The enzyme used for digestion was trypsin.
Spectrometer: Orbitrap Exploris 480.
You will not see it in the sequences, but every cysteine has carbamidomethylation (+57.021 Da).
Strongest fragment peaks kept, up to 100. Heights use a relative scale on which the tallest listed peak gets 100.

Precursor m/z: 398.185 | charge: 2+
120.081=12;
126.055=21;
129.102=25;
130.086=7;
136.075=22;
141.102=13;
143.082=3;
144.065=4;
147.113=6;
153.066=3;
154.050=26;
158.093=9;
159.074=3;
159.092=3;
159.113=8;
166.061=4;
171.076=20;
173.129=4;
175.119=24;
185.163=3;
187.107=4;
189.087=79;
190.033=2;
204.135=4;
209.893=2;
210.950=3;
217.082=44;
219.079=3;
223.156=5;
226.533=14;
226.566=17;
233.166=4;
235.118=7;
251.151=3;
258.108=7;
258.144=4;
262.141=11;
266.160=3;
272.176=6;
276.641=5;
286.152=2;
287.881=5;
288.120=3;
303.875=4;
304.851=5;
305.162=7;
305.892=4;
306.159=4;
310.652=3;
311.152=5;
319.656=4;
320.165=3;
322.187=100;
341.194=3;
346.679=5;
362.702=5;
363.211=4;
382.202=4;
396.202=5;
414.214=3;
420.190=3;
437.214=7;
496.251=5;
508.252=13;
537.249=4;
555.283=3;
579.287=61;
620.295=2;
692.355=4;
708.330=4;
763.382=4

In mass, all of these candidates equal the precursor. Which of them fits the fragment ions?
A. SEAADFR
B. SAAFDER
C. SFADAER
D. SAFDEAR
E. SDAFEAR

A, namely SEAADFR. Matching b and y ions: 8 for A, 3 for B, 2 for C, 3 for D and 2 for E.

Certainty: confident
Peak labels: 120.081 F immonium | 143.082 internal AA | 158.093 y1-NH3 | 175.119 y1 | 189.087 a2 | 217.082 b2 | 258.108 internal AAD | 288.120 b3 | 305.162 y2-NH3 | 322.187 y2 | 420.190 y3-NH3 | 437.214 y3 | 508.252 y4 | 579.287 y5 | 708.330 y6